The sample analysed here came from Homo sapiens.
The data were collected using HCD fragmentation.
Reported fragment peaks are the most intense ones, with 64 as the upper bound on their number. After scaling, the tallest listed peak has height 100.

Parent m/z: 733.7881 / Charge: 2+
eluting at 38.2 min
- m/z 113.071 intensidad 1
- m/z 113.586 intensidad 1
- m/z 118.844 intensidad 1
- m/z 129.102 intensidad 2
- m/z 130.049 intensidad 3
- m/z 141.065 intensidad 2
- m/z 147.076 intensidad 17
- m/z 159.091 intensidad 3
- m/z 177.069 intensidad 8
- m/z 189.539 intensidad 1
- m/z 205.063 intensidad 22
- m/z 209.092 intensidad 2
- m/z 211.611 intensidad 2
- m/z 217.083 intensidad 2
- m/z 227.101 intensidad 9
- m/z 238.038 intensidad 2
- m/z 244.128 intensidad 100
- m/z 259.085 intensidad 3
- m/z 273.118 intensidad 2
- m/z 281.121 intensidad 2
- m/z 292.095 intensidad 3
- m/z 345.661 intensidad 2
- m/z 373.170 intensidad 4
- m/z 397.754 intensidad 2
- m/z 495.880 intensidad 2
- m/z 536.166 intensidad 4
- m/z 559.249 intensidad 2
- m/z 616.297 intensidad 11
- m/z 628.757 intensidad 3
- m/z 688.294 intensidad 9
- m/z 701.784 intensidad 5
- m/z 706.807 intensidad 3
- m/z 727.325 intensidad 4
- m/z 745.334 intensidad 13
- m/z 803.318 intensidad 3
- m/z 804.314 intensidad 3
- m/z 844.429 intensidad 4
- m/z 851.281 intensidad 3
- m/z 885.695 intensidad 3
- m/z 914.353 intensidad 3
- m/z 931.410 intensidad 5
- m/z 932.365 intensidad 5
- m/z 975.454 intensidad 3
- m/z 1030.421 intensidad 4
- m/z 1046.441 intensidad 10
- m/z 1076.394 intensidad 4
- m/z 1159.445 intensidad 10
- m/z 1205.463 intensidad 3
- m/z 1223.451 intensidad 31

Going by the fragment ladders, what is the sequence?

The precursor's neutral mass is 1465.562 Da, given m/z 733.7881 and charge 2+.

Reading from the C-terminal end, the y series starts at water plus a proton (19.018):
y1 147.076: +128.058 = Q
y2 244.128: +97.052 = P
y3 373.170: +129.042 = E
y5 616.297: +243.127 = a gap that could be D + K, or R + S
y6 745.334: +129.037 = E
y7 931.410: +186.076 = W
y8 1046.441: +115.031 = D
Difference between MH+ and the last y ion: 420.13 = residues not identified by this step

b ladder, read from the N-terminal end, beginning with a proton (1.007):
b2 205.063: +204.056 = a gap that could be G + M(+15.99)
b3 292.095: +87.032 = S
b5 536.166: +244.071 = a gap that could be D + E, or M(+15.99) + P
b7 851.281: +315.115 = a gap that could be E + W
b(n) 1223.451: +372.170 = a gap consistent with W + W
Subtracting water and the last b ion from MH+: 225.11 = a gap that could be P + Q

Between the cleavages of b 292.095 and y 1046.441, by the precursor mass: 129.04 = E

These singly charged ions give only part of the sequence: {204.056}SEDWE{243.127}EPQ.

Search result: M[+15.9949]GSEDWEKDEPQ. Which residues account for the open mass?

M[+15.9949]G weighs 204.057, for the gap of 204.056.
KD weighs 243.122, for the gap of 243.127.
Whole peptide: calculated 1465.567 Da, measured 1465.562.

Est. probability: 0.99
Peaks accounted for: 130.049 y1-NH3, 141.065 b2-CH4SO, 147.076 y1, 159.091 immonium W, 177.069 a2, 205.063 b2, 217.083 internal SE, 227.101 y2-NH3, 244.128 y2, 292.095 b3, 373.170 y3, 536.166 b5, 559.249 internal DWEK, 616.297 y5, 701.784 precursor-CH4SO^2+, 727.325 y6-H2O, 745.334 y6, 851.281 b7, 931.410 y7, 1046.441 y8, 1076.394 b9-H2O, 1159.445 b10-CH4SO, 1223.451 b10